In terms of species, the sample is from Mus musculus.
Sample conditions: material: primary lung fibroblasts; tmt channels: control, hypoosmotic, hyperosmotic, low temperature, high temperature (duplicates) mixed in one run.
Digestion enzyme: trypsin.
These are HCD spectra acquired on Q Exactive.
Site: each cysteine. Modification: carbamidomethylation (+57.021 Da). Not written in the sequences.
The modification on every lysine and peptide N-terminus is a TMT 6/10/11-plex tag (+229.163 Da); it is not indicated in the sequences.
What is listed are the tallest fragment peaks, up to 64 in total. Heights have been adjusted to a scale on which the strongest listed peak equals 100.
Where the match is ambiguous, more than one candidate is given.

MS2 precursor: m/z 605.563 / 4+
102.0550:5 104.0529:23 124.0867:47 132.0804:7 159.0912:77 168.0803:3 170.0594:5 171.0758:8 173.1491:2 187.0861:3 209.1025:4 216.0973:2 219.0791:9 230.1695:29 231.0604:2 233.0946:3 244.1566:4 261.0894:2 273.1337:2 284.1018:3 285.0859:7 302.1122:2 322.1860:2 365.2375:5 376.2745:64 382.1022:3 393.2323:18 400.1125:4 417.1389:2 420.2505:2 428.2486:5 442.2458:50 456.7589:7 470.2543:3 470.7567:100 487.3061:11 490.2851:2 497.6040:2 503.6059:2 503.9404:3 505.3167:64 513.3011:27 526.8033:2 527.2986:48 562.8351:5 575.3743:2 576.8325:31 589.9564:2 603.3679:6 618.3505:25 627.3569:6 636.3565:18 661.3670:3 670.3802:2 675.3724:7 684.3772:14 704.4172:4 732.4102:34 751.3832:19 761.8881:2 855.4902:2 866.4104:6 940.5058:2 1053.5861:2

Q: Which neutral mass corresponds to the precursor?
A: From (m/z − 1.00728) × 4 we get 2418.223 Da.

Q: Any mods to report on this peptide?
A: No modifications to list.

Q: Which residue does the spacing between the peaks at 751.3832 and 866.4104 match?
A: The peaks are 115.0272 apart, matching aspartate (D) with residue mass 115.0269.

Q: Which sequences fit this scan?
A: YPIEHGIITNWDDMEK
How sure: almost certain, 99%

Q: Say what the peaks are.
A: {"imm(W)": 159.0912, "y1": 376.2745, "y2": 505.3167, "b4": 732.4102, "b8++": 576.8325, "tag ion": 230.1695, "y3-H2O": 618.3505, "imm(M)": 104.0529, "y4": 751.3832, "y3": 636.3565, "b1": 393.2323, "b10++": 684.3772, "y2-H2O": 487.3061, "b10-H2O++": 675.3724, "b3": 603.3679, "y5": 866.4104, "b9++": 627.3569, "a1": 365.2375, "imm(E)": 102.0550, "a4": 704.4172, "y2-H2O++": 244.1566, "internal ME-CO": 233.0946, "internal DD": 231.0604, "a3": 575.3743, "internal WD": 302.1122, "b2": 490.2851, "internal TN": 216.0973, "internal WDD": 417.1389, "internal ME": 261.0894}

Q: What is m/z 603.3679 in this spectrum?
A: That's b3 at m/z 603.3679, in other words the first 3 residues (YPI), charge 1+.